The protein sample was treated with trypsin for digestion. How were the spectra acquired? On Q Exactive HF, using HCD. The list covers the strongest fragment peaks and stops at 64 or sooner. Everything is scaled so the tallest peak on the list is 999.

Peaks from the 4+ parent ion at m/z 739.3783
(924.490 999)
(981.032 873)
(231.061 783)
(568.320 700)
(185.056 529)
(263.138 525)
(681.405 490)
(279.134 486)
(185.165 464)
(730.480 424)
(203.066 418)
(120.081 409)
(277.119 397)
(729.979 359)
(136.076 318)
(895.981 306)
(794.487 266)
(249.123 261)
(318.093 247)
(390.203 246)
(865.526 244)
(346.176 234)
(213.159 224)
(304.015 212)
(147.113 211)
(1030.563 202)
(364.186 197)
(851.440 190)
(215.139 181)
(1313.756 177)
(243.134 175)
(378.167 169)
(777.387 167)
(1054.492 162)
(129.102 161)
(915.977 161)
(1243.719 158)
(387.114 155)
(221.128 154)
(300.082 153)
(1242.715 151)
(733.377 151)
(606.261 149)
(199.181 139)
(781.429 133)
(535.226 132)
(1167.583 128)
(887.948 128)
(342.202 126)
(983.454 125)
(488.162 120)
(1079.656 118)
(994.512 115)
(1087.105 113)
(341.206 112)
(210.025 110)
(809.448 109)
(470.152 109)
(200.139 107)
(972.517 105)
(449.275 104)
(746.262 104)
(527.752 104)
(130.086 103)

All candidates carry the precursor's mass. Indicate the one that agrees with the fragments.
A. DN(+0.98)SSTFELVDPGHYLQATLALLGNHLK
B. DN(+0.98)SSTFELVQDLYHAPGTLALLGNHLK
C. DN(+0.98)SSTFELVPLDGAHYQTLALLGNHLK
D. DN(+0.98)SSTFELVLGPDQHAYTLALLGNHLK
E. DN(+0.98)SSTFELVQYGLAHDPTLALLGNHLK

Selected: D, DN(+0.98)SSTFELVLGPDQHAYTLALLGNHLK.

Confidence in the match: 95%
Explained peaks:
147.113 → y1
568.320 → y5
681.405 → y6
341.206 → y6^2+
794.487 → y7
865.526 → y8
1079.656 → y10
1242.715 → y11
1313.756 → y12
895.981 → y16^2+
924.490 → y17^2+
981.032 → y18^2+
1030.563 → y19^2+
1087.105 → y20^2+
231.061 → b2
318.093 → b3
129.102 → y1-H2O
130.086 → y1-NH3
781.429 → y14-NH3^2+
915.977 → y17-NH3^2+
972.517 → y18-NH3^2+
300.082 → b3-H2O
387.114 → b4-H2O
488.162 → b5-H2O
203.066 → a2
185.165 → LV-CO internal
213.159 → LV internal
215.139 → TL internal
221.128 → TF-CO internal
243.134 → EL internal
249.123 → TF internal
277.119 → FE internal
342.202 → ELV internal
378.167 → TFE internal
390.203 → FEL internal
120.081 → immonium F
136.076 → immonium Y
1243.719 → y11 isotope